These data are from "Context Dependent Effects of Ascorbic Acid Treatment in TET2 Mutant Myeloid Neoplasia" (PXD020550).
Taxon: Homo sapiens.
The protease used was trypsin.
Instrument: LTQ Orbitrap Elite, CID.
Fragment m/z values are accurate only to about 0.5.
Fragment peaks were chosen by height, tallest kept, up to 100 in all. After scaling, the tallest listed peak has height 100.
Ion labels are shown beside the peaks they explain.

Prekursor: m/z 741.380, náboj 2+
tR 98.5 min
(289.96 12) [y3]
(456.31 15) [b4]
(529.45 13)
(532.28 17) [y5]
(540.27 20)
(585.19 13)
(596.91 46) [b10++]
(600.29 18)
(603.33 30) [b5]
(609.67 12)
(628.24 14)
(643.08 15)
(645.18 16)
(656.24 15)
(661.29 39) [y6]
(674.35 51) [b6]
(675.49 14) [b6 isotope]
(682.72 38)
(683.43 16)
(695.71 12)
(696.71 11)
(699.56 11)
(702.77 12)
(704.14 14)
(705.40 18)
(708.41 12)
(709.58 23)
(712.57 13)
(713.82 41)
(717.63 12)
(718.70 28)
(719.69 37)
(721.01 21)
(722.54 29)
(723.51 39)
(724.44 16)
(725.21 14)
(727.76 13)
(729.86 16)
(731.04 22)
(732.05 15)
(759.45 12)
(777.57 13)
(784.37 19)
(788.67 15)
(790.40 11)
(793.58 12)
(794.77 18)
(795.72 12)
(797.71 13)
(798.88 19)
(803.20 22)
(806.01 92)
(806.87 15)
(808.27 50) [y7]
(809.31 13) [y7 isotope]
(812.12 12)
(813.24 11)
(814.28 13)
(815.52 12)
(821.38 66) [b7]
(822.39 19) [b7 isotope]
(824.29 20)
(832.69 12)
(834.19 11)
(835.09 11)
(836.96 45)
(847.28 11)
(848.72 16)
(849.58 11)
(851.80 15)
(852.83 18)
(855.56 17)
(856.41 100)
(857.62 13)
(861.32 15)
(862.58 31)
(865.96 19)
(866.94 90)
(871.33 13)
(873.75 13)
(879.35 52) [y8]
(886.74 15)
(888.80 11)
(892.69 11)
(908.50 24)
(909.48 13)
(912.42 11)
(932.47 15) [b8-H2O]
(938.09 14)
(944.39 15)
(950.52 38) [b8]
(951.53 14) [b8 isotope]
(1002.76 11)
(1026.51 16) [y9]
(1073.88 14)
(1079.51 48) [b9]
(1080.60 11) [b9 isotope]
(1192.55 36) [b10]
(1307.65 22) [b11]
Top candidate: TK[+42.0106]ALFAFEEIDGV, confident, 99%
Molecular formula: C69H104N14O22
Monoisotopic mass: 1480.7450 Da
Bonds covered: 8 of 12
Measured neutral mass: 1480.745 Da
Specificity: one end was not made by the enzyme
Order not fixed by the main ion series: T1-L4, G12-V13